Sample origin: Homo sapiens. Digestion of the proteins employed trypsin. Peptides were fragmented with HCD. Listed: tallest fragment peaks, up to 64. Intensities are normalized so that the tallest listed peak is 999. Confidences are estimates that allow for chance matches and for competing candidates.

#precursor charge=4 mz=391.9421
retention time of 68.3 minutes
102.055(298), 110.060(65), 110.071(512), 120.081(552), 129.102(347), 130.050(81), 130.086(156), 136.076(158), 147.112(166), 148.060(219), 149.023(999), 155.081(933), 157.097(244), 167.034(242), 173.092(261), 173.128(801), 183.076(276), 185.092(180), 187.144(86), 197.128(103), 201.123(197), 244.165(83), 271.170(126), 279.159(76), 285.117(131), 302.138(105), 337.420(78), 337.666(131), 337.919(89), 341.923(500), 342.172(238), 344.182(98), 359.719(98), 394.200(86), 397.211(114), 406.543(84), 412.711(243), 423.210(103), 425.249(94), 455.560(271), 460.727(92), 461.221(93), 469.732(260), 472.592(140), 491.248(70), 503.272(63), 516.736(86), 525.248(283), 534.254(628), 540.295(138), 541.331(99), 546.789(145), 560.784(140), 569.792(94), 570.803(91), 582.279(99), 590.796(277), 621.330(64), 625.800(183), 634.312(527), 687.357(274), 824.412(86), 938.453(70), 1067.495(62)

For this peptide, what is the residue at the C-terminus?
E, glutamate.

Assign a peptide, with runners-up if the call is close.
1. EAPSIENHFRVHE (prob. 99%)

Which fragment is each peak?
  148.060 y1
  285.117 y2
  687.357 y5
  344.182 y5(2+)
  824.412 y6
  412.711 y6(2+)
  938.453 y7
  469.732 y7(2+)
  1067.495 y8
  534.254 y8(2+)
  590.796 y9(2+)
  394.200 y9(3+)
  634.312 y10(2+)
  423.210 y10(3+)
  455.560 y11(3+)
  341.923 y11(4+)
  130.050 y1-H2O
  460.727 y7-H2O(2+)
  461.221 y7-NH3(2+)
  525.248 y8-H2O(2+)
  625.800 y10-NH3(2+)
  183.076 b2-H2O
  582.279 b10-H2O(2+)
  102.055 a1
  173.092 a2
  157.097 internal-PS-CO
  173.128 internal-SI-CO
  185.092 internal-PS
  201.123 internal-SI
  110.071 Imm-H
  120.081 Imm-F
  342.172 y11(4+) 13C